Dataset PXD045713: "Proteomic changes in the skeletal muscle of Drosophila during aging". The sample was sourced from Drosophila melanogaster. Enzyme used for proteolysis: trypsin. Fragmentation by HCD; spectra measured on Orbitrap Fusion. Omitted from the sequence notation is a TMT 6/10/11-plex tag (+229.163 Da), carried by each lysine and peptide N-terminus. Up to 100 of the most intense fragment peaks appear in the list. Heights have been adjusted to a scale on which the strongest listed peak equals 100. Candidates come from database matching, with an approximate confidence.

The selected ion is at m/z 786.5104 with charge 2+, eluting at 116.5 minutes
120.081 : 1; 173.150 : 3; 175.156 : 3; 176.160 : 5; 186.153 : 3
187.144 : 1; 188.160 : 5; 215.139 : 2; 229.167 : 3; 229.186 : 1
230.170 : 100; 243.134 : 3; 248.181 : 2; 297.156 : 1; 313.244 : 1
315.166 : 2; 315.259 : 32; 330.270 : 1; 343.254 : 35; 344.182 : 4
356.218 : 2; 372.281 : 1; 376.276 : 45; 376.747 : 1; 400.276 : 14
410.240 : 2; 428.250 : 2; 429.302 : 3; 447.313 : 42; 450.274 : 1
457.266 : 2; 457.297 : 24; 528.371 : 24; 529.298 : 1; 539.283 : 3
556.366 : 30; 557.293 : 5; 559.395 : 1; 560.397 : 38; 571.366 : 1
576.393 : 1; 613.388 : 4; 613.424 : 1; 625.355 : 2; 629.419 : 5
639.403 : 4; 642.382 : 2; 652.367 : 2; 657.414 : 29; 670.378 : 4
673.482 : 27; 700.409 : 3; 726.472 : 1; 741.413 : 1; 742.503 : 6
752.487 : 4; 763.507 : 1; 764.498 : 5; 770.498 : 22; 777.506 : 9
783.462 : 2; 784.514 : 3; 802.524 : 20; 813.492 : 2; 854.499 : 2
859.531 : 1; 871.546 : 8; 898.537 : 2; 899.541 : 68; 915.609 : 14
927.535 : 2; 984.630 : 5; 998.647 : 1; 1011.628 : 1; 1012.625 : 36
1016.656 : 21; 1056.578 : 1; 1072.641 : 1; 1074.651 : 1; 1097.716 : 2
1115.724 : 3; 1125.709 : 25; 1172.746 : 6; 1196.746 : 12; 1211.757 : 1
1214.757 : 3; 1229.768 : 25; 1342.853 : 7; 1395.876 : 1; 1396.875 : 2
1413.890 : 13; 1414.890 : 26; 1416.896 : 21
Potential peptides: {"IGGVTLEILAK": "firm"}
PTMs: only the fixed ones; Theoretical neutral mass: 1571.0064 Da; From protein: Glutamate synthase [NADH] (Glts, M9NFH8); Protein positions: 843-853
Ion assignments: {"whole tag": 230.170, "b7": 899.541, "y1": 376.276, "y2": 447.313, "y3": 560.397, "b8": 1012.625, "b1": 343.254, "a1": 315.259, "b4": 556.366, "b5": 657.414, "y4": 673.482, "y10": 1229.768, "b9": 1125.709, "b3": 457.297, "a4": 528.371, "b6": 770.498, "y7": 1016.656, "y5": 802.524, "b2": 400.276, "y6": 915.609, "b10": 1196.746, "precursor-H2O++": 777.506, "a7": 871.546, "a6": 742.503, "y9": 1172.746, "a5": 629.419, "a8": 984.630, "internal TLE": 344.182, "b5-H2O": 639.403, "b6-H2O": 752.487, "y8": 1115.724, "a3": 429.302, "y5-H2O": 784.514, "internal LE": 243.134, "internal TL": 215.139, "y8-H2O": 1097.716, "internal TLEI": 457.266, "internal GGVT": 315.166, "internal LEI": 356.218, "y10-H2O": 1211.757, "internal TL-CO": 187.144, "y7-H2O": 998.647, "a2": 372.281}